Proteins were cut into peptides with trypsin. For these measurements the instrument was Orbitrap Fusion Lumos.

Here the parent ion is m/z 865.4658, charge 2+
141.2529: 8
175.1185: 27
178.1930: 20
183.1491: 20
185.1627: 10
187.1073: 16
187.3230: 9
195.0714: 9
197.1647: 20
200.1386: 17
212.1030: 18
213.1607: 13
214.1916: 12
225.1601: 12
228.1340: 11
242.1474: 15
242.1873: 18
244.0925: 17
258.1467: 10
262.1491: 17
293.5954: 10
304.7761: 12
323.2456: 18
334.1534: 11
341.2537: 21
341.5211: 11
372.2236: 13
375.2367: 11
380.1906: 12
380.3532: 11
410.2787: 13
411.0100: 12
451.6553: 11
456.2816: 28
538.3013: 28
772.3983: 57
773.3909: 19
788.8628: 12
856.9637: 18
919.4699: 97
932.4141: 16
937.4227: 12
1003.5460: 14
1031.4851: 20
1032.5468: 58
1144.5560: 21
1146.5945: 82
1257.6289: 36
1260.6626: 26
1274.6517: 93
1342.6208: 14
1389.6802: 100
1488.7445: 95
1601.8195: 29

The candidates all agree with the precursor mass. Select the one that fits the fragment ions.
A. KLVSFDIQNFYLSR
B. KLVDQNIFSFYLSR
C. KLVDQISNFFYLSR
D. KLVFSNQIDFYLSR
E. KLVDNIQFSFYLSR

B (KLVDQNIFSFYLSR).

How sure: 0.99
Peak assignments: {"1389.68": "y11", "919.47": "y7", "1488.74": "y12", "1274.65": "y10", "1146.59": "y9", "1032.55": "y8", "772.40": "y6", "1257.63": "y10-NH3", "1601.82": "y13", "538.30": "y4", "456.28": "b4", "175.12": "y1", "341.25": "b3", "323.25": "b3-H2O", "856.96": "precursor-NH3(2+)", "242.19": "b2", "200.14": "int NI-CO", "244.09": "int DQ", "262.15": "y2", "213.16": "int LV", "214.19": "a2", "225.16": "b2-NH3", "228.13": "int NI", "375.24": "y3", "185.16": "int LV-CO"}